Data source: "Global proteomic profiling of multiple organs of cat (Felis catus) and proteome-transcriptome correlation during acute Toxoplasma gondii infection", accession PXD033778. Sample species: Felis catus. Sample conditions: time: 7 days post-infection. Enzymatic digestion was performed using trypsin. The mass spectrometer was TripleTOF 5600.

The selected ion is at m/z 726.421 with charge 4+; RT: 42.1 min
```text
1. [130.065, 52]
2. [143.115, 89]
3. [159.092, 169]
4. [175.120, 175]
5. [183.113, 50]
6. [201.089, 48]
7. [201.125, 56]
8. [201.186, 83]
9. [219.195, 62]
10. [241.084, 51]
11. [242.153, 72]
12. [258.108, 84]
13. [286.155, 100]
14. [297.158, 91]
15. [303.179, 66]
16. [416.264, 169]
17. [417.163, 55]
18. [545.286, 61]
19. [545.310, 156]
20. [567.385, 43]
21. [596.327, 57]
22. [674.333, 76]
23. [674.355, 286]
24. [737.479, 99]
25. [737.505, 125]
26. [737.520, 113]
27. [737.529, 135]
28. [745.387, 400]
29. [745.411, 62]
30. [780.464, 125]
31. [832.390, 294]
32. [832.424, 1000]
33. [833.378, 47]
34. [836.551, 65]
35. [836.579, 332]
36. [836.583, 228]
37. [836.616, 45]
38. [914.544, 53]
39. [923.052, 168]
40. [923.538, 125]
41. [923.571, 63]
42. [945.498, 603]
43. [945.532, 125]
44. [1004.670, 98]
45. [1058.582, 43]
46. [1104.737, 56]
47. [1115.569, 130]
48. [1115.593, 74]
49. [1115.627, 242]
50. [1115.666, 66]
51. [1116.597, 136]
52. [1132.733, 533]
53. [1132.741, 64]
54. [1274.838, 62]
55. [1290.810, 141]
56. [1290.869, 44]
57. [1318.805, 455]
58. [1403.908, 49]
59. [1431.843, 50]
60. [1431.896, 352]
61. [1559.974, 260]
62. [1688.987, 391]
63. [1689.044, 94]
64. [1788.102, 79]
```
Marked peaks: 159.092: immonium W, 175.120: y1, 183.113: internal-LS-H2O, 201.089: internal-AE, 201.125: internal-LS, 242.153: internal-LQ, 258.108: internal-QE, 286.155: y2-NH3, 297.158: internal-PAQ, 303.179: y2, 416.264: y3, 417.163: internal-SAEE, 545.310: y4, 674.355: y5, 737.520: b1, 745.387: y6, 780.464: b8++, 832.424: y7, 836.583: b2, 914.544: b11-NH3++, 923.052: b11++, 945.498: y8, 1004.670: b4, 1058.582: y9, 1104.737: a5, 1115.593: y10, 1132.733: b5, 1318.805: b6, 1403.908: a7, 1431.896: b7, 1559.974: b8, 1688.987: b9
Interpretation: [iTRAQ8plex]-K[iTRAQ8plex]VPAQWLQEVGILSAEELQR
Match probability: 0.99
Modified residues: an iTRAQ 8-plex tag on the N-terminus and an iTRAQ 8-plex tag on K1
Chemical formula: C117[13C]14H216N34[15N]2O37
Monoisotopic mass: 2901.6538 Da
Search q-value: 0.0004
Source protein: Plectin (PYGM, A0ABI7VTX6)
Location: 3038-3057
Organism: Felis catus
Residues whose order the peaks leave open: P3-A4